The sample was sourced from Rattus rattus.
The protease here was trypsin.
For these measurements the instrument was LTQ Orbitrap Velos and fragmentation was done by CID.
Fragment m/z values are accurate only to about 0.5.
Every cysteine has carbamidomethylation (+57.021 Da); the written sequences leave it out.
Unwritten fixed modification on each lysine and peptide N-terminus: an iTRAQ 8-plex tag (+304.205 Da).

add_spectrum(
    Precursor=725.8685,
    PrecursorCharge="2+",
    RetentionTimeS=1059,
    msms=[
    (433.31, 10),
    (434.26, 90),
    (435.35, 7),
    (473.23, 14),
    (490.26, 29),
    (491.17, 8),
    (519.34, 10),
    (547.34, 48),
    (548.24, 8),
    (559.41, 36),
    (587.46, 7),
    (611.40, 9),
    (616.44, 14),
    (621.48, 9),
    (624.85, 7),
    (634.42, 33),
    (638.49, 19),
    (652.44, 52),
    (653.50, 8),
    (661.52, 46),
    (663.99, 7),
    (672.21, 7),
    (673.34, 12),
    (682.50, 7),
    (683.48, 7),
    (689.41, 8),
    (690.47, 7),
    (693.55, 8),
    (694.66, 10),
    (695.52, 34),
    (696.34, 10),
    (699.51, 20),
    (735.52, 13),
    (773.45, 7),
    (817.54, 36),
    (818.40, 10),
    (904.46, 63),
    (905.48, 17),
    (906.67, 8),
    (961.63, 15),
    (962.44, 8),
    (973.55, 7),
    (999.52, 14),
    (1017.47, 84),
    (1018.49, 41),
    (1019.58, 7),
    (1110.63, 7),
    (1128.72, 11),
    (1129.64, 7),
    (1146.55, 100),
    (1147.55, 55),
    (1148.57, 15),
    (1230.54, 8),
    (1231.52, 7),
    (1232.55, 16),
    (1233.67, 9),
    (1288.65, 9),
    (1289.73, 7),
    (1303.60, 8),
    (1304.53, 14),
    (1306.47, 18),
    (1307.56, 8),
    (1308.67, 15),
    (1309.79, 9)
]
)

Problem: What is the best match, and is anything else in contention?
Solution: ELSTPERGEE
How sure: very strong
Close rivals: nothing close

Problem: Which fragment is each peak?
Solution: 434.26: b1, 435.35: b1 iso1, 473.23: y4-NH3, 490.26: y4, 491.17: y4 iso1, 519.34: a2, 547.34: b2, 548.24: b2 iso1, 559.41: b7^2, 616.44: b3-H2O, 634.42: b3, 652.44: b9^2, 735.52: b4, 817.54: y7, 818.40: y7 iso1, 904.46: y8, 905.48: y8 iso1, 961.63: b6, 962.44: b6 iso1, 999.52: y9-H2O, 1017.47: y9, 1018.49: y9 iso1, 1303.60: b9

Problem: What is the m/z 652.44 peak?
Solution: It is b9^2 at m/z 652.44: the first 9 residues (ELSTPERGE), charge 2+.

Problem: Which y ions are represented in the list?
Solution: y4, y7, y8 and y9.